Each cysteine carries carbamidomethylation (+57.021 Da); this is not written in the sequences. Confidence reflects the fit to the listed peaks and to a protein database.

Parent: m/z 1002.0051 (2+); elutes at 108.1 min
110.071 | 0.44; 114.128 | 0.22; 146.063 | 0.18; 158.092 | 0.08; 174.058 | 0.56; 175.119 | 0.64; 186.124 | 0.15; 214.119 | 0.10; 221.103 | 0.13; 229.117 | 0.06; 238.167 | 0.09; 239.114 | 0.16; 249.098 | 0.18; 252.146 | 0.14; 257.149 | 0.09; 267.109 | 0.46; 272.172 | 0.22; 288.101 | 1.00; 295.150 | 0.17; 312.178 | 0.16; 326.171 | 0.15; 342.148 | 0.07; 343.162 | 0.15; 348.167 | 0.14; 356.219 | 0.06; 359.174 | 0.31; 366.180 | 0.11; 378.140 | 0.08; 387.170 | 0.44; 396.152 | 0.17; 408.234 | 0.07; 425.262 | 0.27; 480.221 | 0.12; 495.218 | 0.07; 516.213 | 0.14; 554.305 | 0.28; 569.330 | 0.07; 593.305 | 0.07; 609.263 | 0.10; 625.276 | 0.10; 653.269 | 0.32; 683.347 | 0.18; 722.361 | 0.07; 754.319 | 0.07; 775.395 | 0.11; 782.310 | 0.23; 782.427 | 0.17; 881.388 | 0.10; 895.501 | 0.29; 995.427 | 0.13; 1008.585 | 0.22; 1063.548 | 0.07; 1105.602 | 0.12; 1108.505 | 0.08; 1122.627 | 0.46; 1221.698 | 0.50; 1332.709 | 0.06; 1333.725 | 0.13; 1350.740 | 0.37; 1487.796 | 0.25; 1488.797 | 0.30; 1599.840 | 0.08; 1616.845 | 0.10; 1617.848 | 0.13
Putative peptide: [Acetyl]-MNVEHEVNLLVEEIHR (confidence 99%)
Modified residues: acetylation on the N-terminus; Mass error: +0.7 ppm; From protein: Costars family protein ABRACL (Abracl, Q4KML4); Location: 1-16; Taxon: Mus musculus; Stretches of unproven order: L10-V11
Fragment matches:
- imm. H, 110.07
- a1, 146.06
- y1-NH3, 158.09
- b1, 174.06
- y1, 175.12
- NV-CO internal, 186.12
- NV internal, 214.12
- VE internal, 229.12
- EH-CO internal, 239.11
- EH-H2O internal, 249.10
- EH internal, 267.11
- b2, 288.10
- y2-NH3, 295.15
- y2, 312.18
- NVE internal, 343.16
- VEH-H2O internal, 348.17
- a3, 359.17
- VEH internal, 366.18
- EHE-H2O internal, 378.14
- b3, 387.17
- EHE internal, 396.15
- y3-NH3, 408.23
- y3, 425.26
- NVEH internal, 480.22
- VEHE internal, 495.22
- b4, 516.21
- y4, 554.31
- a5, 625.28
- b5, 653.27
- y5, 683.35
- a6, 754.32
- b6, 782.31
- b7, 881.39
- y7, 895.50
- b8, 995.43
- y8, 1008.59
- y9-NH3, 1105.60
- b9, 1108.51
- y9, 1122.63
- y10, 1221.70
- y11, 1350.74
- y12, 1487.80
- y12 isotope, 1488.80
- y13, 1616.85
- y13 isotope, 1617.85

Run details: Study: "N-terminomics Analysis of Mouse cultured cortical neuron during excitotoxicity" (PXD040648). This one is from Mus musculus. Sample conditions: strain: C57BL/6; material: primary cortical neurons (embryonic, 7 days in vitro); medium: neurobasal medium with B27; extract: N-terminal peptide enrichment (TAILS); fraction: fraction 2. The proteins had been digested by trypsin. Acquisition: HCD on LTQ Orbitrap.